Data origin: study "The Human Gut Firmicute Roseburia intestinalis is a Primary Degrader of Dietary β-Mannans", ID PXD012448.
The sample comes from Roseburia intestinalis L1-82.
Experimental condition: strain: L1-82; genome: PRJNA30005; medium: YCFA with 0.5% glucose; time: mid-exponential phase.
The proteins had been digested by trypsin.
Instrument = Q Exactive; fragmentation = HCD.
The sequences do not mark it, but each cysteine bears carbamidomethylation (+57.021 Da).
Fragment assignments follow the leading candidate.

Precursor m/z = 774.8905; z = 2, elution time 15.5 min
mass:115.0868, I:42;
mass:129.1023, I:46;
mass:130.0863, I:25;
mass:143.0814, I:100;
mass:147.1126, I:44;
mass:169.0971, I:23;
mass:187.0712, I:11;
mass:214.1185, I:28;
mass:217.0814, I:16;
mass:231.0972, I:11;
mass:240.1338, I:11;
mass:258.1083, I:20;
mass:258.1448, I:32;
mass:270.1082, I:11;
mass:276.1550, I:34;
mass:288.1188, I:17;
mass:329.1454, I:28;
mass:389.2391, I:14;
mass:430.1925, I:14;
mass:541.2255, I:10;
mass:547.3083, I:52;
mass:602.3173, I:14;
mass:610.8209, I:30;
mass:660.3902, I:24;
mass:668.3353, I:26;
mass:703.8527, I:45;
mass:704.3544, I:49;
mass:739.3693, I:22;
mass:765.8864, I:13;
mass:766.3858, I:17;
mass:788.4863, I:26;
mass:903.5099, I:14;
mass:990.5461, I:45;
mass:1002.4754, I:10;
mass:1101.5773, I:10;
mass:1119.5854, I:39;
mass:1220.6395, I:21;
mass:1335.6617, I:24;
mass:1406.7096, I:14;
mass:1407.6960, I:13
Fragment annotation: 147.1126 is y1; 276.1550 is y2; 389.2391 is y3; 547.3083 is y5; 660.3902 is y6; 788.4863 is y7; 903.5099 is y8; 990.5461 is y9; 1119.5854 is y10; 1220.6395 is y11; 610.8209 is y11^2; 1335.6617 is y12; 668.3353 is y12^2; 1406.7096 is y13; 703.8527 is y13^2; 739.3693 is y14^2; 143.0814 is b2; 214.1185 is b3; 329.1454 is b4; 430.1925 is b5; 1002.4754 is b10; 129.1023 is y1-H2O; 130.0863 is y1-NH3; 258.1448 is y2-H2O; 1101.5773 is y10-H2O; 541.2255 is b6-H2O; 115.0868 is a2; 765.8864 is parent-H2O^2; 187.0712 is AD internal; 217.0814 is DT internal; 231.0972 is TE internal; 258.1083 is AAD internal; 270.1082 is ADT-H2O internal; 288.1188 is ADT internal; 704.3544 is y13^2 isotope; 766.3858 is parent-H2O^2 isotope
Likeliest peptide: AAADTESDKIGTLEK (99%)
Modifications: none | Molecular formula: C64H109N17O27 | Calculated monoisotopic mass: 1547.7679 Da | Intensity explained: 94% | Cleavages seen: 13 of 14 | Protein match: SH3 domain protein (RIL182_01722, C7GCC0) | Taxon: Roseburia intestinalis | Measured neutral mass: 1547.766 Da | Residues the ladder does not order: G11-T12